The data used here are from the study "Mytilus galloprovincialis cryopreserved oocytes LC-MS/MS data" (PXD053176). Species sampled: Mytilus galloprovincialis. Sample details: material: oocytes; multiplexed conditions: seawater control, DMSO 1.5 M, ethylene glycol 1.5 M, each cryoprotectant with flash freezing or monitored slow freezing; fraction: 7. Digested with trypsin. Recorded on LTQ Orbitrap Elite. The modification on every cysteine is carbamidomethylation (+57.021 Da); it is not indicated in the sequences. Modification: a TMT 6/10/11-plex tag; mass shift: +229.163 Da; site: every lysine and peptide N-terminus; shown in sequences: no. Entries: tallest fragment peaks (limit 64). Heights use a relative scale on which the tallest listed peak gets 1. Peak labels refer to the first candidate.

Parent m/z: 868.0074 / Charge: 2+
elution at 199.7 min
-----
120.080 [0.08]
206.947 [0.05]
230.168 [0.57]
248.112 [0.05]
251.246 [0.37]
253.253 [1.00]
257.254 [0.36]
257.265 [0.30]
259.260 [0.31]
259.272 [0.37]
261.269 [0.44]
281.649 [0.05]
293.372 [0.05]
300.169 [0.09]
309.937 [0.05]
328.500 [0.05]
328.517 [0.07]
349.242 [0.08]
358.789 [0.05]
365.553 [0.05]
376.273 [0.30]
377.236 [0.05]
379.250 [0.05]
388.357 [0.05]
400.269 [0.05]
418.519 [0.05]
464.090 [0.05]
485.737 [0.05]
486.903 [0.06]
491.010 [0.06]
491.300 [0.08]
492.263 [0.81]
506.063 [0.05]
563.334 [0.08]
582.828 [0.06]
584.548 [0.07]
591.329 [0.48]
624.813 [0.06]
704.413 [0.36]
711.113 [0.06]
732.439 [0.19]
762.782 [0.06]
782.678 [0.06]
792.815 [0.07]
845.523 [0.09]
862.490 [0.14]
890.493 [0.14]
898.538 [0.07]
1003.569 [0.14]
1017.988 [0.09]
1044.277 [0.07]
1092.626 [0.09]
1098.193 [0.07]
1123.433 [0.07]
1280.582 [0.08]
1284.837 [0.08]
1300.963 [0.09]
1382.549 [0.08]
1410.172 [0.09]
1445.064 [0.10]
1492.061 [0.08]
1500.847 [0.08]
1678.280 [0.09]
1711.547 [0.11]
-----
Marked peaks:
- y1+ +K, 376.273
- y2+ +D, 491.300
- y4+ +IQ, 732.439
- y5+ +L, 845.523
- b1+ +F, 377.236
- b2+ +D, 492.263
- b3+ +V, 591.329
- b4+ +L, 704.413
- b5+ +W, 890.493
- b6+ +L, 1003.569
- a1+, 349.242
- a3+, 563.334
- a5+, 862.490
- F immonium, 120.080
- cleaved tag, 230.168
Peptide matches:
* FDVLWLIQDK (prob. 99%)
PTMs: only the fixed ones; Chemical formula: C78[13C]8H133N15[15N]2O20; Error: -6.9 ppm; Organism: Mytilus galloprovincialis; Measured neutral mass: 1734.000 Da; Order taken from the database: I7-Q8